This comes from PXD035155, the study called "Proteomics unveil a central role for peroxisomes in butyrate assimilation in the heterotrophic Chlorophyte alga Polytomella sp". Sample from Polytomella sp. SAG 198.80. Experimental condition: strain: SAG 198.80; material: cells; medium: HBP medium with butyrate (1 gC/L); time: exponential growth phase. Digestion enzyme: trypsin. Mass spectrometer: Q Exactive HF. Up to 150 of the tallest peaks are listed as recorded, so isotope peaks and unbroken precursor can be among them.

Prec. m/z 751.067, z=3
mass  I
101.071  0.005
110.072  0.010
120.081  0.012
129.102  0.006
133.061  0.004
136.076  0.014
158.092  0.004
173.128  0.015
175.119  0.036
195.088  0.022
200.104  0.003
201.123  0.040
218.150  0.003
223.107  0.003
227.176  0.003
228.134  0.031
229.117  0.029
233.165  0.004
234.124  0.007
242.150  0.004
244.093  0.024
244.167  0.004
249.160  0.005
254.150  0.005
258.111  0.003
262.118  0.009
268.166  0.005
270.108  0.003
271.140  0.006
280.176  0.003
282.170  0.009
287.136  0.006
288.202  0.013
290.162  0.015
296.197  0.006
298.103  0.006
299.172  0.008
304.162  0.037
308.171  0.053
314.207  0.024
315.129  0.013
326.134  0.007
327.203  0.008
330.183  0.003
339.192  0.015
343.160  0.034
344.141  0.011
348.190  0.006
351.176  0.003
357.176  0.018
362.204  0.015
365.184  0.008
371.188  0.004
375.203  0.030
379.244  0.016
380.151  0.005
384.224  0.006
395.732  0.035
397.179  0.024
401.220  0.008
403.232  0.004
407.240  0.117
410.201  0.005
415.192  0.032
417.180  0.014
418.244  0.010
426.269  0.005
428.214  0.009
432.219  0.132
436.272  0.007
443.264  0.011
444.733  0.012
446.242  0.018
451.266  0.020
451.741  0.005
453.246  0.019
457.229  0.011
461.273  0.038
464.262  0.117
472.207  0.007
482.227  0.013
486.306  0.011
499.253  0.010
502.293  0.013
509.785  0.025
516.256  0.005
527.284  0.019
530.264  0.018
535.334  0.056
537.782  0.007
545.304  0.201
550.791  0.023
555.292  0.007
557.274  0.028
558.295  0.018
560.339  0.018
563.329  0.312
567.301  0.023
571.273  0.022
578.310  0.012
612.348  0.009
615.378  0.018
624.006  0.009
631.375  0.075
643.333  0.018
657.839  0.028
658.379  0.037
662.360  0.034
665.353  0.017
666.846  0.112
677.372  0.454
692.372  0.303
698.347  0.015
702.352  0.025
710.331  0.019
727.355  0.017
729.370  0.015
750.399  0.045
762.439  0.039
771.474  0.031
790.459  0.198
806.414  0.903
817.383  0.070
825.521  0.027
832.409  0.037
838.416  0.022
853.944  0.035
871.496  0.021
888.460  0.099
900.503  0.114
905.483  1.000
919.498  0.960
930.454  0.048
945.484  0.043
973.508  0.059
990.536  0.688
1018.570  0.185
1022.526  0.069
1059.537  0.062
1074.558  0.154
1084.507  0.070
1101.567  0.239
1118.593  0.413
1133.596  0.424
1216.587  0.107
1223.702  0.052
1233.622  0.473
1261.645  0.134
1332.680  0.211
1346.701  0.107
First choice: HGLVGVNLDLDQALNFIQER (prob. 99%)
Elemental formula: C99H159N29O31
Calculated monoisotopic mass: 2250.1757 Da
Intensity explained: 84%
Neutral mass: 2250.179 Da
Ions assigned:
101.071	imm Q
110.072	imm H
120.081	imm F
158.092	y1-NH3
175.119	y1
195.088	b2
200.104	internal QA
201.123	internal LD-CO
228.134	internal NL
229.117	internal LD
234.124	internal NF-CO
242.150	internal IQ
244.093	internal DQ
262.118	internal NF
271.140	internal GVN
280.176	a3
282.170	b6++
287.136	y2-NH3
290.162	b3-H2O
299.172	internal ALN
304.162	y2
308.171	b3
315.129	internal DQA
327.203	internal VNL
330.183	b7-H2O++
339.192	b7++
343.160	internal NLD
357.176	internal LDQ
375.203	internal LNF
379.244	a4
384.224	internal GVNL
395.732	b8++
407.240	b4
415.192	y3-NH3
428.214	internal LDQA
432.219	y3
444.733	b9-NH3++
446.242	internal ALNF
451.741	y7-NH3++
453.246	b9++
457.229	internal LDLD
464.262	b5
472.207	internal DLDQ
509.785	b10++
535.334	a6
545.304	y4
550.791	y9-H2O++
558.295	b11-H2O++
563.329	b6
567.301	b11++
657.839	b13-H2O++
666.846	b13++
677.372	b7
692.372	y5
790.459	b8
806.414	y6
853.944	b16++
888.460	b9-NH3
905.483	b9
919.498	y7
973.508	y8-NH3
990.536	y8
1018.570	b10
1101.567	y9-NH3
1118.593	y9
1133.596	b11
1216.587	y10-NH3
1233.622	y10
1261.645	b12
1332.680	b13
1346.701	y11